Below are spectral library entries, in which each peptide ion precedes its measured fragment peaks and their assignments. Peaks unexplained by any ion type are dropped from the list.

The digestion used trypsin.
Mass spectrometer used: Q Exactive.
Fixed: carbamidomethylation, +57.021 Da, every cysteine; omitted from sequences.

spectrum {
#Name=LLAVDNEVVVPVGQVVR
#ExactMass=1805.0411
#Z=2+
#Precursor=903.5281
   ProductMz     Relative   annotation
    1579.888            5          y15
    1508.850            7          y14
    1409.782           33          y13
    1392.758            3      y13-NH3
    1294.754           16          y12
    1180.712           12          y11
    1051.667           40          y10
     952.598           64           y9
     936.508            3       b9-NH3
     853.529           45           y8
     837.439            6       b8-NH3
     754.460          100           y7
     738.367           10       b7-NH3
     737.438            4       y7-NH3
     626.356            1           b6
     609.327            5       b6-NH3
     558.338            6           y5
     512.307            4           b5
     458.191            7 VDNE internal
     442.231            2 NEVV internal
     400.183            2 AVDN internal
     399.226            3 LAVD internal
     397.282            5           b4
     373.260            2           y3
     369.288            6           a4
     359.121            4 DNE internal
     343.163            4 NEV internal
     329.146            2 VDN internal
     298.214           28           b3
     286.141            3 AVD internal
     284.198            2 LAV internal
     274.188            1           y2
     244.093            2  NE internal
     227.176           24           b2
     199.182           12           a2
     175.120            4           y1
     171.112            2  AV internal
     143.119            3 AV-CO internal
}
ID confidence: 99%

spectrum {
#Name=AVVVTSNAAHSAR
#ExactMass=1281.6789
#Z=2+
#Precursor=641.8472
   ProductMz     Relative   annotation
    1112.563           22          y11
    1013.513           61          y10
     914.446          100           y9
     813.394           32           y8
     556.798           29        y11++
     541.288           10           y5
     457.730           12         y9++
     333.189            7           y3
     270.182           81           b3
     171.114           68           b2
     143.119           25           a2
}
ID confidence: 99%

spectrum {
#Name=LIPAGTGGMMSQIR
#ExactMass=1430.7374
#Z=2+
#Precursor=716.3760
   ProductMz     Relative   annotation
    1205.578           40          y12
    1108.529           26          y11
    1037.490           43          y10
     879.422           28           y8
     822.398           11           y7
     765.374            6           y6
     634.331            8           y5
     603.294          100        y12++
     594.784           10    y12-NH3++
     594.290           27    y12-H2O++
     545.764            3    y11-H2O++
     510.246            5    y10-H2O++
     503.300            6           y4
     327.168            7 PAGT internal
     227.177           10           b2
     226.119           12 PAG internal
     219.081           11  MS internal
     199.181           27           a2
     175.120           15           y1
     169.098           27  PA internal
     141.103           23 PA-CO internal
}
ID confidence: 99%

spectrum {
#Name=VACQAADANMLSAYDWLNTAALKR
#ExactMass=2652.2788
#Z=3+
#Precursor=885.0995
   ProductMz     Relative   annotation
    1621.877           35          y14
    1508.790          100          y13
    1491.756            6      y13-NH3
    1490.772            6      y13-H2O
    1421.766           48          y12
    1350.723           67          y11
    1242.091            6        y22++
    1187.658           72          y10
    1162.584           18   y21++ iso1
    1162.081            7        y21++
    1153.567           20    y21-NH3++
    1145.525            6          b11
    1098.052           56        y20++
    1072.630           60           y9
    1062.539           44        y19++
    1032.427            6          b10
    1027.522           37   y18++ iso1
    1027.013           24        y18++
     969.506           23        y17++
     876.959           12        y15++
     811.943            7   y14++ iso1
     811.443            6        y14++
     773.466           51           y7
     755.398           13   y13++ iso1
     754.901           13        y13++
     711.385           11        y12++
     675.863            7        y11++
     659.426           19           y6
     558.376           20           y5
     530.239           22           b5
     487.339           14           y4
     459.207           15           b4
     416.299           13           y3
     360.134           38 ACQ internal
     331.145           43           b3
     303.214            6           y2
     303.149           12           a3
     301.116           12 DAN internal
     289.097           62  CQ internal
     232.076           14  AC internal
     186.088            6  AN internal
}
ID confidence: 99%

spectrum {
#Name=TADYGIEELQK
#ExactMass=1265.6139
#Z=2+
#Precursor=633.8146
   ProductMz     Relative   annotation
    1165.577            4          y10
    1094.542           40           y9
     979.515           25           y8
     816.450           55           y7
     759.428           11           y6
     646.343           25           y5
     628.335            4       y5-H2O
     547.775            3         y9++
     517.299           11           y4
     508.206            4           b5
     490.259            3         y8++
     490.195            3       b5-H2O
     429.200            6 GIEE internal
     388.257           13           y3
     372.178            5 IEE internal
     336.119            9 DYG internal
     300.156            3 GIE internal
     288.120           62           b3
     279.099            4  DY internal
     275.172           13           y2
     270.110            6       b3-H2O
     259.093            2  EE internal
     258.146            9       y2-NH3
     257.162            5       y2-H2O
     251.104           22 DY-CO internal
     242.151            4  LQ internal
     187.073            2  AD internal
     173.093           69           b2
     171.114            3  GI internal
     147.113           11           y1
     145.098          100           a2
     136.076           16        Imm-Y
     130.087            6       y1-NH3
     129.103           11       y1-H2O
     101.072           12        Imm-Q
}
ID confidence: 99%

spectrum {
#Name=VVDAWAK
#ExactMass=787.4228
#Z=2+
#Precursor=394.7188
   ProductMz     Relative   annotation
     689.366            9           y6
     590.298           23           y5
     475.266            8           y4
     404.233            7           y3
     373.153            8 DAW internal
     286.141            2 VDA internal
     258.125            2  AW internal
     218.152           14           y2
     200.140            3       y2-H2O
     199.146            8           b2
     171.150           46           a2
     159.093           18        Imm-W
     147.114            5           y1
     130.087            2       y1-NH3
     129.103            5       y1-H2O
      84.082            2    Imm-K-NH3
      72.082          100        Imm-V
}
ID confidence: 99%